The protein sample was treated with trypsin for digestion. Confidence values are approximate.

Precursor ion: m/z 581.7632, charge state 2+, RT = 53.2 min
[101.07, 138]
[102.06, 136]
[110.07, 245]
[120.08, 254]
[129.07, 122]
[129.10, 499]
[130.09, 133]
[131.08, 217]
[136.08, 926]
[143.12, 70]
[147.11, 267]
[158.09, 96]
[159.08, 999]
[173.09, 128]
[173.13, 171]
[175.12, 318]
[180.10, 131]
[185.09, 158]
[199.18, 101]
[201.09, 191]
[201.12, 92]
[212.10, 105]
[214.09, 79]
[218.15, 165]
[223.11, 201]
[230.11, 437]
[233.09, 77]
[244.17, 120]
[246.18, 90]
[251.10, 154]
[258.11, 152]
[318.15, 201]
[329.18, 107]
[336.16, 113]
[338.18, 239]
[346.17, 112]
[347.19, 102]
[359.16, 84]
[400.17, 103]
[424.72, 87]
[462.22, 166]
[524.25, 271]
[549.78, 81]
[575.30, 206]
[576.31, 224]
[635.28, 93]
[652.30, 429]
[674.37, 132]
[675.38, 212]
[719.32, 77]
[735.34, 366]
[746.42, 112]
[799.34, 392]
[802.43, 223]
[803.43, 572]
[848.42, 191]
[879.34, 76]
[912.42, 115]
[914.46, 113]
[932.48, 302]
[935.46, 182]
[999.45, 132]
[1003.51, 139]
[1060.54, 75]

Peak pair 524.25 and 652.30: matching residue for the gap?
With a residue mass of 128.06, glutamine (Q) matches the gap of 128.05.

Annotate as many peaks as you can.
101.07	Q immonium
102.06	E immonium
136.08	Y immonium
158.09	y1-17
175.12	y1
223.11	a2
233.09	b2-18
251.10	b2
318.15	y5-17^2+
338.18	y2
346.17	b3-18
400.17	y6^2+
524.25	y4
635.28	y5-17
652.30	y5
735.34	y6-64
799.34	y6
848.42	y7-64
912.42	y7
935.46	y8-64
999.45	y8

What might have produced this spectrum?
YSIM(ox)QGEYR - confident, 99%
Probably mixed in: TGAEGAVLDEAK, charge 2, m/z 580.79; its peaks: y1 147.11, b2 159.08, y2 218.15, b3 230.11, y3 347.19, b4 359.16, y4 462.22, y5 575.30, y6 674.37, y8 802.43